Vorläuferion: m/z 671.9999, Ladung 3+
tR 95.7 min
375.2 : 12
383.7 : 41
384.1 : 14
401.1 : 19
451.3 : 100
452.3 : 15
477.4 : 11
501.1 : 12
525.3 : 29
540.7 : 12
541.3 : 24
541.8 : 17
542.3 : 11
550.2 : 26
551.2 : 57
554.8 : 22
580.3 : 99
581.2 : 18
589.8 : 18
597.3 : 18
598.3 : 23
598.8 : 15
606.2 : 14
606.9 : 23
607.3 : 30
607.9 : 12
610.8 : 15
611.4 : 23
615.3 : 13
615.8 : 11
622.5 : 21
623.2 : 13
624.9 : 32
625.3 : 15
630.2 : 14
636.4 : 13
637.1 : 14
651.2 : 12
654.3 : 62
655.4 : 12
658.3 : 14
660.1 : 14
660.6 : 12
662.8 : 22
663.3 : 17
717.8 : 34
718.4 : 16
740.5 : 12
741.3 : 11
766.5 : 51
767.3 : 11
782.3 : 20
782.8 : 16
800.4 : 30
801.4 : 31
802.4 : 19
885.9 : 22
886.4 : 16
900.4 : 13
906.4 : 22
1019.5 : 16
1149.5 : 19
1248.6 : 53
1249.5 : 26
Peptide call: DVWNDYIDQVWEK[TMTpro]
Chance of being right: 99%
Modified residues: a TMTpro tag on K13
Chemical formula: C87[13C]7H133N19[15N]2O28
Calculated mass: 2012.9804 Da
Bonds covered: 9 of 12
From protein: GH64 domain-containing protein (KY5_7068c, A0A291QKP8)
Measured neutral mass: 2012.978 Da
Order not shown by the fragments: D1-V2, N4-D5, D8-Q9
Annotation:
375.2 : 12 <?>
383.7 : 41 <y3^2>
384.1 : 14 <?>
401.1 : 19 <b3>
451.3 : 100 <y1>
452.3 : 15 <y1 M+1>
477.4 : 11 <?>
501.1 : 12 <?>
525.3 : 29 <?>
540.7 : 12 <?>
541.3 : 24 <?>
541.8 : 17 <?>
542.3 : 11 <?>
550.2 : 26 <?>
551.2 : 57 <?>
554.8 : 22 <y6^2>
580.3 : 99 <y2>
581.2 : 18 <y2 M+1>
589.8 : 18 <?>
597.3 : 18 <?>
598.3 : 23 <?>
598.8 : 15 <?>
606.2 : 14 <?>
606.9 : 23 <?>
607.3 : 30 <?>
607.9 : 12 <?>
610.8 : 15 <?>
611.4 : 23 <y7^2>
615.3 : 13 <?>
615.8 : 11 <?>
622.5 : 21 <?>
623.2 : 13 <?>
624.9 : 32 <b10^2>
625.3 : 15 <?>
630.2 : 14 <b5>
636.4 : 13 <?>
637.1 : 14 <?>
651.2 : 12 <?>
654.3 : 62 <?>
655.4 : 12 <?>
658.3 : 14 <?>
660.1 : 14 <?>
660.6 : 12 <?>
662.8 : 22 <?>
663.3 : 17 <?>
717.8 : 34 <b11^2>
718.4 : 16 <?>
740.5 : 12 <?>
741.3 : 11 <?>
766.5 : 51 <y3>
767.3 : 11 <y3 M+1>
782.3 : 20 <b12^2>
782.8 : 16 <?>
800.4 : 30 <?>
801.4 : 31 <?>
802.4 : 19 <?>
885.9 : 22 <?>
886.4 : 16 <?>
900.4 : 13 <y11^2>
906.4 : 22 <b7>
1019.5 : 16 <?>
1149.5 : 19 <b9>
1248.6 : 53 <b10>
1249.5 : 26 <b10 M+1>

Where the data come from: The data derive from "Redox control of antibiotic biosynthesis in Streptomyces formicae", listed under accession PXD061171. The origin of the sample is Streptomyces formicae. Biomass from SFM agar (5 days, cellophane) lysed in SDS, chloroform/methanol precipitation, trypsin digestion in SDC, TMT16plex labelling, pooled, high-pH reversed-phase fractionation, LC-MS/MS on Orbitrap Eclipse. Sample conditions: material: whole-cell biomass; medium: SFM agar; time: 5 days growth. Proteolysis was carried out with trypsin. MS2 spectra: CID, acquired on Orbitrap Eclipse. Fragment masses are of low resolution, good to about 0.5 m/z.